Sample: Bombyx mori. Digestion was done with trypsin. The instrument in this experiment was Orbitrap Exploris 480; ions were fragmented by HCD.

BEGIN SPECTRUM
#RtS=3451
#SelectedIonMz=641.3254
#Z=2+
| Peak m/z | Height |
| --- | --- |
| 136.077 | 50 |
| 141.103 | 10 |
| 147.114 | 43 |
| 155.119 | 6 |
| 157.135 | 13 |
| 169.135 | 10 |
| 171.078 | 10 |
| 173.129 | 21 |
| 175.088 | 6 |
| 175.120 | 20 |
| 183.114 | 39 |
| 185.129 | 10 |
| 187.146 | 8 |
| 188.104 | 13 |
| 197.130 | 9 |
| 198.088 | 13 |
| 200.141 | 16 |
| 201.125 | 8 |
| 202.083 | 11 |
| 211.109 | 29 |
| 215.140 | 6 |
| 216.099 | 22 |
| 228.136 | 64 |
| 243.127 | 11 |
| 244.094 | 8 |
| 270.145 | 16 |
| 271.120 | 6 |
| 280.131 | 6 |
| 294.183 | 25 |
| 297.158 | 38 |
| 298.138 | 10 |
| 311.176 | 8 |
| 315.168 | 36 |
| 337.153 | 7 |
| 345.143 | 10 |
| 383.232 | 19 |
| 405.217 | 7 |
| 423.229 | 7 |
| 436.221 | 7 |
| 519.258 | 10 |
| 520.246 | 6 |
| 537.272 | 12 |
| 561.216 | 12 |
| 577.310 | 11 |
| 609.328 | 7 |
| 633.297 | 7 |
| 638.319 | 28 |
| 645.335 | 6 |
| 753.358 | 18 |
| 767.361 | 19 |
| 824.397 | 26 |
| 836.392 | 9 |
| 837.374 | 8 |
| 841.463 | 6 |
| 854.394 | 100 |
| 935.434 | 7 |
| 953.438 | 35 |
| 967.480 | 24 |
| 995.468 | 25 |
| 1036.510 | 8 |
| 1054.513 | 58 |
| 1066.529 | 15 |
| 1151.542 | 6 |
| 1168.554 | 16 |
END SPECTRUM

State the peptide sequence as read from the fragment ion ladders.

The precursor's neutral mass is 1280.636 Da, given m/z 641.3254 and charge 2+.

y ladder as read from the C-terminus, with water plus a proton (19.018) as the base:
y1 147.114: +128.096 = K
y2 294.183: +147.069 = F
y3 423.229: +129.046 = E
y4 537.272: +114.043 = N
y5 638.319: +101.047 = T
y6 767.361: +129.042 = E
y7 854.394: +87.033 = S
y8 967.480: +113.086 = L/I
y9 1054.513: +87.033 = S
y10 1168.554: +114.041 = N
Between the last y ion and the whole peptide (MH+): 113.09 = L/I

The b ions, taken from the N-terminus, build up from a proton (1.007):
b2 228.136: +227.129 = possibly A + R, or L/I + N, or Q + V
b3 315.168: +87.032 = S

LNSLSETNEFK, calculated mass 1280.625 Da, is the peptide that was matched. The mass differences alone cannot distinguish L from I.

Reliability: confident
What each peak is:
147.11  y1
294.18  y2
423.23  y3
537.27  y4
638.32  y5
767.36  y6
854.39  y7
967.48  y8
1054.51  y9
1168.55  y10
228.14  b2
315.17  b3
405.22  y3-H2O
519.26  y4-H2O
520.25  y4-NH3
836.39  y7-H2O
837.37  y7-NH3
1036.51  y9-H2O
211.11  b2-NH3
297.16  b3-H2O
298.14  b3-NH3
200.14  a2
173.13  internal-SL-CO
183.11  internal-SL-H2O
188.10  internal-TN-CO
198.09  internal-TN-H2O
201.13  internal-SL
202.08  internal-NS
216.10  internal-TN
244.09  internal-NE
345.14  internal-ETN